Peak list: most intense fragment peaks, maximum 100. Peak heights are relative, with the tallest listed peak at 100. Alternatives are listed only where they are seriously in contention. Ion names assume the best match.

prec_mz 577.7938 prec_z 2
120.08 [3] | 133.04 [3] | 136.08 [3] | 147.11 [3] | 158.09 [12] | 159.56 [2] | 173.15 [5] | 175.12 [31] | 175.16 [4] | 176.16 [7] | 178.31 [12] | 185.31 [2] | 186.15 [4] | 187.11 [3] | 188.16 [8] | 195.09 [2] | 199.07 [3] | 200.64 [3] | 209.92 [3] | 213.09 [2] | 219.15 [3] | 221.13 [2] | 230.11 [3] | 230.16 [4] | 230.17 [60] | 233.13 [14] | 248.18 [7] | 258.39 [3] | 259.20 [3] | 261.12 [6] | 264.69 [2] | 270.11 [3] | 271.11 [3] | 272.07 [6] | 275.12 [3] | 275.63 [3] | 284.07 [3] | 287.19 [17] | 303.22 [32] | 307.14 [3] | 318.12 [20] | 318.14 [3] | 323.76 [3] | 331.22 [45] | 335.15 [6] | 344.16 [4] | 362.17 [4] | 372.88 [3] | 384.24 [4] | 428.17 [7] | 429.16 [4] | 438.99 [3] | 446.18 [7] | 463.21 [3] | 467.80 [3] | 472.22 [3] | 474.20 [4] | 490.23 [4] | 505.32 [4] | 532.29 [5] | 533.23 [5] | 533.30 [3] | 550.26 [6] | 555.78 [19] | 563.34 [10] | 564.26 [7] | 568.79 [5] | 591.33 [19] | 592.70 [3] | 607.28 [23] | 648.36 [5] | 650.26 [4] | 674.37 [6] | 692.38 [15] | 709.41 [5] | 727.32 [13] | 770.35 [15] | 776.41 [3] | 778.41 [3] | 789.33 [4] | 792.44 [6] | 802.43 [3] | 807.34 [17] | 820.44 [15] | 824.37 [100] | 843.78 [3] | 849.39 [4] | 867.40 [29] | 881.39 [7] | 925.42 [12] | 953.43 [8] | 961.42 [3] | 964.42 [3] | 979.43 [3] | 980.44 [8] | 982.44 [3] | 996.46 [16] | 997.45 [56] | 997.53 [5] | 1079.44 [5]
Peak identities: 133.04 imm. C(cam), 136.08 imm. Y, 158.09 y1-17, 175.12 y1, 230.11 int. TQ, 230.17 whole tag, 233.13 int. PY-28, 261.12 int. PY, 303.22 a1, 318.12 y2-17, 331.22 b1, 335.15 y2, 344.16 int. PYT-18, 362.17 int. PYT, 446.18 y3-17, 463.21 y3, 490.23 int. PYTQ, 563.34 a3, 564.26 y4, 568.79 parent-18^2, 591.33 b3, 650.26 int. PYTQC(+57.02), 674.37 b4-18, 692.38 b4, 727.32 y5, 792.44 a5, 802.43 b5-18, 807.34 y6-17, 820.44 b5, 824.37 y6
Suggested sequence: (+229.16)-TPYTQC(+57.02)R
Certainty: 99%
Modified residues: a TMT 6/10/11-plex tag on the N-terminus and carbamidomethylation on C6; Formula: C46[13C]4H80N13[15N]O15S; Calculated mass: 1153.5753 Da; Precursor error: -1.9 ppm; Intensity explained: 53%; Cleavages seen: 6 of 6; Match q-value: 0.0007; Residues the ladder does not order: none

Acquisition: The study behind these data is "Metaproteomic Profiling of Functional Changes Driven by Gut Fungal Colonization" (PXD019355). Sample source (organism): Mus musculus. Recorded for this sample: material: jejunal tissue. Proteins were proteolysed with trypsin. Mass spectrometer Orbitrap Fusion Lumos, fragmentation HCD.